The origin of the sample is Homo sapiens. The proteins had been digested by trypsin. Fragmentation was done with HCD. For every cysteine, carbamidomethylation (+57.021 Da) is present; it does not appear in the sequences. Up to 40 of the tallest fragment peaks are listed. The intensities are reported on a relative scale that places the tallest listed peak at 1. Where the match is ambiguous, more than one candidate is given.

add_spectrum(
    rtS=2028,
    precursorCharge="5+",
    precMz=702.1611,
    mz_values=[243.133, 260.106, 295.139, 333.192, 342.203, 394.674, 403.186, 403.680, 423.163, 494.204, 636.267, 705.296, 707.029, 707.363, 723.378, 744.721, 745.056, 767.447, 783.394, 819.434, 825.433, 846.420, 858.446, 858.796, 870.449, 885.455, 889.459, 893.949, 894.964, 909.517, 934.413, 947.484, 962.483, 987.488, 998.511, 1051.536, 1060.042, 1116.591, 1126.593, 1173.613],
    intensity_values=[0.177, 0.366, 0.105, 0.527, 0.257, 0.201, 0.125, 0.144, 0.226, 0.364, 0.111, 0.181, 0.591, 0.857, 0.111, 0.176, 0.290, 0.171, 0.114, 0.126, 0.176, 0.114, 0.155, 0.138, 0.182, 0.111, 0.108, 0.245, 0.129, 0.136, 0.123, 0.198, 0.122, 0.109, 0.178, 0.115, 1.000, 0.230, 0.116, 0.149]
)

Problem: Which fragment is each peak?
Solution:
m/z 333.192: y2
m/z 723.378: y5
m/z 870.449: y6
m/z 998.511: y7
m/z 1126.593: y8
m/z 947.484: y15^2
m/z 1060.042: y17^2
m/z 707.029: y17^3
m/z 1116.591: y18^2
m/z 744.721: y18^3
m/z 825.433: y20^3
m/z 858.446: y21^3
m/z 260.106: b2
m/z 423.163: b3
m/z 494.204: b4
m/z 705.296: b6
m/z 934.413: b8
m/z 1051.536: y17-17^2
m/z 243.133: int(EI)
m/z 342.203: int(VEI)
m/z 707.363: y17^3 isotope
m/z 745.056: y18^3 isotope

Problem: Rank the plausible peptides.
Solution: MQYAPNTQVEILPQGHESPIFKQFFKDWK - very high, 99%

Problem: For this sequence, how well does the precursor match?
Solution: Calc. m/z 702.1571, error +5.6 ppm.

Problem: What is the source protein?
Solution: Macrophage-capping protein (CAPG, P40121), residues 320 to 348.

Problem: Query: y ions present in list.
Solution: y2, y5, y6, y7, y8, y15, y17, y18, y20 and y21.

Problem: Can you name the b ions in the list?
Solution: b2, b3, b4, b6 and b8.